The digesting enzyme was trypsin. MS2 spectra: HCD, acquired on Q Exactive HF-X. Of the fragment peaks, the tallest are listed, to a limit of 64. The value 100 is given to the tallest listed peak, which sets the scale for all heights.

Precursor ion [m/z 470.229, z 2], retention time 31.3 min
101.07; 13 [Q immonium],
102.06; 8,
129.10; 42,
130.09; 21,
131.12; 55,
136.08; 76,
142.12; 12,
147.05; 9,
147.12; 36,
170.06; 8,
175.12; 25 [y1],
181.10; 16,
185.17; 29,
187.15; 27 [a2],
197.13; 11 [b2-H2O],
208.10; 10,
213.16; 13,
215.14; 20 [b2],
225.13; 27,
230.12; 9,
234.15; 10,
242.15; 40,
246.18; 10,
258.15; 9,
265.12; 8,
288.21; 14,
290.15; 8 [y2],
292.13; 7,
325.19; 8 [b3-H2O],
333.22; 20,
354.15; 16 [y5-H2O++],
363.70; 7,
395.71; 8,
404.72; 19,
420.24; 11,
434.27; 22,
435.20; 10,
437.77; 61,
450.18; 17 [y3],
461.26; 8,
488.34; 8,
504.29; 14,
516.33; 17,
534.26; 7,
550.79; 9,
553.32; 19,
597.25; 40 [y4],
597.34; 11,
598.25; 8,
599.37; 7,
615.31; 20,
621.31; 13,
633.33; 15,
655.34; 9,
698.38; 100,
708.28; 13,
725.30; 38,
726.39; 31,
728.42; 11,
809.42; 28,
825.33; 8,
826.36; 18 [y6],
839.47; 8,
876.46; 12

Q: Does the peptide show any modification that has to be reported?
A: Yes, it is modified: carbamidomethylation on C5.

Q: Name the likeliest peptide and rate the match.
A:
  LTQFC(cam)DR (confidence 99%)
Another precursor seems to contribute: LQTYTSVK [z=2] - y1 147.12, b2 242.15, y2 246.18, y3 333.22, y4 434.27, y5 597.34, y6 698.38